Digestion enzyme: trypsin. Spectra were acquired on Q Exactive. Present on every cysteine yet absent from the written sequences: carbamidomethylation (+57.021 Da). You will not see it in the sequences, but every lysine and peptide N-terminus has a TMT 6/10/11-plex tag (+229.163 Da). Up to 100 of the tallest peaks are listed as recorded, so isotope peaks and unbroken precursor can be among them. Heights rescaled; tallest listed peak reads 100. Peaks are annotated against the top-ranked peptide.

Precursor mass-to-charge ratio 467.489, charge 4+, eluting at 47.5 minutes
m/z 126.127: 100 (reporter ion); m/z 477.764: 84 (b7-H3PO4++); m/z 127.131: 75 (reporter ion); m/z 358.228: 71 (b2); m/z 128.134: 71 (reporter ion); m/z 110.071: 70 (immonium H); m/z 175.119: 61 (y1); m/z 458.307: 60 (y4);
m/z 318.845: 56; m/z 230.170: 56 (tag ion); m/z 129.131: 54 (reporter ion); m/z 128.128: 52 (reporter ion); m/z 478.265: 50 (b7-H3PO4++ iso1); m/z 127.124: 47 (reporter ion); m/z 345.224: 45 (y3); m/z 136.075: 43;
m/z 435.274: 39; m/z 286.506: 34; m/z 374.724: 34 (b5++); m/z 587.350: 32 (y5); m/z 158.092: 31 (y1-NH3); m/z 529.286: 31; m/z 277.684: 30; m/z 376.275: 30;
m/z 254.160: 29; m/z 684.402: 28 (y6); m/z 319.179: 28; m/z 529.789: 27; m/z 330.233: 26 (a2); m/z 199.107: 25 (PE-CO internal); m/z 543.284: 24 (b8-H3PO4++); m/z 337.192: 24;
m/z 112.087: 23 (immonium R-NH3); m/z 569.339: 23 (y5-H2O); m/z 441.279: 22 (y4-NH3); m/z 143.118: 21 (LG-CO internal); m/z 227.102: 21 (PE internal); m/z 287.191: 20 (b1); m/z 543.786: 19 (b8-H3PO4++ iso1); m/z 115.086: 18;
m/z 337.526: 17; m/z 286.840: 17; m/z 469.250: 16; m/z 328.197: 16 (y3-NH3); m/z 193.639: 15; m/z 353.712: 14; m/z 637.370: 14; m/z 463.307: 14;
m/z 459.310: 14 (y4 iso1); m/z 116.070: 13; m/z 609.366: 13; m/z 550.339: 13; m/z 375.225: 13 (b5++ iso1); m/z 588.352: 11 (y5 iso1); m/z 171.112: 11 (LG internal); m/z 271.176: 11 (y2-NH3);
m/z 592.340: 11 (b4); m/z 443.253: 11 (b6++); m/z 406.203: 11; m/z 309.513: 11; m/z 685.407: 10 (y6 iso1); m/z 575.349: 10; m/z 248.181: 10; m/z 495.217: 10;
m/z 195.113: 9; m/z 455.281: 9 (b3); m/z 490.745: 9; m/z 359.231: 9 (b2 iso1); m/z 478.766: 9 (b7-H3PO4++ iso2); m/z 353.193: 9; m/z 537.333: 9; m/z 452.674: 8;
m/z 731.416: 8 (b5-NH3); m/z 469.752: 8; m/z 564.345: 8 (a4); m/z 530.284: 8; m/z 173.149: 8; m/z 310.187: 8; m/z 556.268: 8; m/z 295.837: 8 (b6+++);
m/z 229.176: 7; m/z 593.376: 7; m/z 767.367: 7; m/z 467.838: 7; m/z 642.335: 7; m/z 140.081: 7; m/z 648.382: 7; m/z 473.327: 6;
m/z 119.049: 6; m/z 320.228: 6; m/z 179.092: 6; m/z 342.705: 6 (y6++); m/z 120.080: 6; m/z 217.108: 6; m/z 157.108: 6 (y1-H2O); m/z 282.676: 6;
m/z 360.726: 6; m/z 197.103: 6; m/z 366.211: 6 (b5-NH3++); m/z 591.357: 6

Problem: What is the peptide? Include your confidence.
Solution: GAPHRHS(+79.97)MPELGLR
Match probability: 99%

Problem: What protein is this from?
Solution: Prickle planar cell polarity protein 3 (PRICKLE3, O43900), residues 431 to 444.

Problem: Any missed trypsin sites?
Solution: Cleavage did not occur after R5; the total is 1.